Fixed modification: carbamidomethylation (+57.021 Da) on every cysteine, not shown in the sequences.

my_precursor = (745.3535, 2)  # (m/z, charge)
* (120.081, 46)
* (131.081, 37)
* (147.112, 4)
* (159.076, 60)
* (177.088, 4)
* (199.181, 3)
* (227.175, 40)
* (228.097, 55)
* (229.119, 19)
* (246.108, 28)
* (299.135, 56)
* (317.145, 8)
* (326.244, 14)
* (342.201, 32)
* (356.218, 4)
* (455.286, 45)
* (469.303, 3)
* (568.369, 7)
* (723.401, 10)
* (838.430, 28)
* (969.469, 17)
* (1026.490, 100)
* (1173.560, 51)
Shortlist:
1. SASAFGMDYNSLVK: 99%
PTMs: none
Chemical formula: C65H100N16O22S
Calculated monoisotopic mass: 1488.6919 Da
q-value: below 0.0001
Protein: Alanine--tRNA ligase (alaS, Q88EI8)
Residues: 436-449
Taxon: Pseudomonas putida
Precursor neutral mass: 1488.692 Da
Fragment annotation:
- immonium F, 120.08
- a2, 131.08
- y1, 147.11
- b2, 159.08
- b3-18, 228.10
- b3, 246.11
- b4-18, 299.14
- b4, 317.15
- y6, 723.40
- y7, 838.43
- y8, 969.47
- y9, 1026.49
- y10, 1173.56

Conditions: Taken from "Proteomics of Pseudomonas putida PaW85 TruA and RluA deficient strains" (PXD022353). The sample is from Pseudomonas putida KT2440. Sample conditions: strain: PaW85 (KT2440 isogenic); material: whole cells; genotype: rluA deletion; medium: M9 glucose + casamino acids; time: mid-log phase. Protein digestion was performed with trypsin. MS instrument: LTQ Orbitrap XL.